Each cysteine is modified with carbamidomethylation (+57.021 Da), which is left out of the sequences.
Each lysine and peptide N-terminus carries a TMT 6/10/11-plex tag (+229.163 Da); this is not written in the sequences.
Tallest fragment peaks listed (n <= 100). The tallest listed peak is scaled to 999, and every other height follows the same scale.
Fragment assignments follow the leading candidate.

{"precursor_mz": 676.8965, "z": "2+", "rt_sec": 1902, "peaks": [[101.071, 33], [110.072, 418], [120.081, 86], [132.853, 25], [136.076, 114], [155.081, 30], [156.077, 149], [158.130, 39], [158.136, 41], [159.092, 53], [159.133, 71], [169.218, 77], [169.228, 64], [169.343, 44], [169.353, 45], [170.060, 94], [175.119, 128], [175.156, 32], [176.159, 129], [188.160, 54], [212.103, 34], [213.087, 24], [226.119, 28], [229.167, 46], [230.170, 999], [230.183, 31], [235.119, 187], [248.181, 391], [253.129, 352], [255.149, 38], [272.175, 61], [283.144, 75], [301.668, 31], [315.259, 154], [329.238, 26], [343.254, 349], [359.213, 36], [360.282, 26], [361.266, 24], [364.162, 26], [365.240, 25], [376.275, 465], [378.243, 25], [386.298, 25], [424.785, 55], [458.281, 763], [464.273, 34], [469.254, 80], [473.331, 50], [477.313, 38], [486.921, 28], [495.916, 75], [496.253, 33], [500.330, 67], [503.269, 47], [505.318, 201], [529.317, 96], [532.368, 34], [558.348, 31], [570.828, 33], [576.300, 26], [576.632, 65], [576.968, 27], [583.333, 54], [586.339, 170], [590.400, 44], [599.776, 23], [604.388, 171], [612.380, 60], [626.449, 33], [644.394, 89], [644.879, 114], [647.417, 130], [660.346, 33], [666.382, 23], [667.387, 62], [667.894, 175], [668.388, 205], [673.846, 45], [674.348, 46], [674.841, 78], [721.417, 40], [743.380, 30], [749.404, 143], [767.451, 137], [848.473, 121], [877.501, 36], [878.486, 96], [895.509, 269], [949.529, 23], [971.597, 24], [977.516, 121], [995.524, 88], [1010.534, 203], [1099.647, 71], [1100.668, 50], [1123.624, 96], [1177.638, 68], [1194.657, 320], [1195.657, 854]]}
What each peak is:
376.28  y(1) +K
505.32  y(2) +E
604.39  y(3) +V
767.45  y(4) +Y
895.51  y(5) +Q
1010.53  y(6) +D
343.25  b(1) +L
458.28  b(2) +D
586.34  b(3) +Q
749.40  b(4) +Y
848.47  b(5) +V
977.52  b(6) +E
877.50  y(5)-H2O
878.49  y(5)-NH3
315.26  a(1)
558.35  a(3)
667.89  precursor-H2O^2+
668.39  precursor-NH3^2+
101.07  imm(Q)
136.08  imm(Y)
230.17  whole tag
Top candidate: LDQYVEK
Chance of being right: 0.99
Other possibilities: none
Formula: C56[13C]8H103N11[15N]2O18; Calculated monoisotopic mass: 1351.7753 Da; Share of listed intensity explained: 44%; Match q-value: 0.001; Specificity: one end was not made by the enzyme

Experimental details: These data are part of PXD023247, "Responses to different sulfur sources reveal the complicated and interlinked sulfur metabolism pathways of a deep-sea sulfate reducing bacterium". organism=Oceanidesulfovibrio marinus. The sample: run type: fraction series; strain: CS1; material: cells. Enzyme used for proteolysis: trypsin. Precursors were fragmented using HCD; instrument: Q Exactive Plus.